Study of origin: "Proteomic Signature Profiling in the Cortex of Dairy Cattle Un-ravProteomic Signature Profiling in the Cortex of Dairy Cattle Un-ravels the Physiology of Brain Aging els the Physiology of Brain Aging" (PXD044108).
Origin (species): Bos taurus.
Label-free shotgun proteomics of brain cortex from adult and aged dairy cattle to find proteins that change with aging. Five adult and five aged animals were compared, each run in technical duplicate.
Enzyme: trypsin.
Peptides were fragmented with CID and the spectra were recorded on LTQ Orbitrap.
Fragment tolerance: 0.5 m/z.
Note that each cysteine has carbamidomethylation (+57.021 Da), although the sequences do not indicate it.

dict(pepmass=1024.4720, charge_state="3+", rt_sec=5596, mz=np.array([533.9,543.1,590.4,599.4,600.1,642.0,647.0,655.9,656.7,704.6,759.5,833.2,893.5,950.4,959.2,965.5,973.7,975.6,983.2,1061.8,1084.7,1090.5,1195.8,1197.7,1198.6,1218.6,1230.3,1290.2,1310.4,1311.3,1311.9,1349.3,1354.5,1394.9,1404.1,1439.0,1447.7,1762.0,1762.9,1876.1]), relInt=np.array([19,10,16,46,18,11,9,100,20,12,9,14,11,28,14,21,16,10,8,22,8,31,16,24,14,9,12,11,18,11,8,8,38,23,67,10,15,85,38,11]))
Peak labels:
893.5 → y8
950.4 → y9
1349.3 → y14
1762.0 → y19
599.4 → b6
1084.7 → b10
543.1 → b10^2
1197.7 → b11
655.9 → b12^2
704.6 → b13^2
1061.8 → b22^2
759.5 → b24^3
1354.5 → b28^2
1404.1 → b29^2
1447.7 → b30^2
965.5 → b30^3
973.7 → b20-H2O^2
1230.3 → b26-H2O^2
1394.9 → b29-H2O^2
1195.8 → b25^2 or y12
1198.6 → b11+i
1762.9 → y19+i
Ranking:
1. SHTSEGTRLDIIPNSGGPGSSAGPNSTEVSC, probable
Mods: only the fixed ones | Monoisotopic mass: 3070.3898 Da | Explained intensity: 71% | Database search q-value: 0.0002 | Protein match: Protein NDRG1 (NDRG1, Q3SYX0) | Residues: 354-384 | Measured neutral mass: 3070.394 Da | Stretches of unproven order: S1-G6, T7-D10, N14-G17, P18-A22, N25-E28